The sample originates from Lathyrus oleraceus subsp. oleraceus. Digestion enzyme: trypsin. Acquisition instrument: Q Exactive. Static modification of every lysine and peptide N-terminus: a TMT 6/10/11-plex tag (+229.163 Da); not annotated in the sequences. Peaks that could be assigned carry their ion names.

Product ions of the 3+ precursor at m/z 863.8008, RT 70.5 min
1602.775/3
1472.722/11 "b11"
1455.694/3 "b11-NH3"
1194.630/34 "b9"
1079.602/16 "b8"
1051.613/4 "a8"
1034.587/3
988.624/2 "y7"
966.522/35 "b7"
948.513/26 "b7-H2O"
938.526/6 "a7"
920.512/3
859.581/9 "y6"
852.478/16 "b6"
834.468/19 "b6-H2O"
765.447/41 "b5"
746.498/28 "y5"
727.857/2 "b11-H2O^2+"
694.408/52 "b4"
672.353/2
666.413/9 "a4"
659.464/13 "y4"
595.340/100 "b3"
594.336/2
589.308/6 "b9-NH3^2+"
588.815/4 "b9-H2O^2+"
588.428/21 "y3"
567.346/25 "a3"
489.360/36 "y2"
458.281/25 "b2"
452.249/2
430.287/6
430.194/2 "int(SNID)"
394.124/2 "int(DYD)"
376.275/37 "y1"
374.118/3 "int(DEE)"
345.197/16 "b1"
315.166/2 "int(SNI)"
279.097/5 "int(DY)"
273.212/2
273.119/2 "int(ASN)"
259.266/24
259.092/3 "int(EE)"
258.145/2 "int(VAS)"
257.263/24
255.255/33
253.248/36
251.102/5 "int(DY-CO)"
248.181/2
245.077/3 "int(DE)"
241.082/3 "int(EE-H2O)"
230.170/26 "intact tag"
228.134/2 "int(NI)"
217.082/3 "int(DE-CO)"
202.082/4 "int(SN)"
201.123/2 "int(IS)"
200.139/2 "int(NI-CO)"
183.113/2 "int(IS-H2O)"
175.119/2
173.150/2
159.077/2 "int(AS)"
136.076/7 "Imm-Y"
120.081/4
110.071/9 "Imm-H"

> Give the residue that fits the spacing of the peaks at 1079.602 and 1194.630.
A residue mass of 115.027, that of aspartate (D), matches the observed gap of 115.028.

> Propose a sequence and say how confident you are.
DLHVASNIDYDEEISAVLK (secure)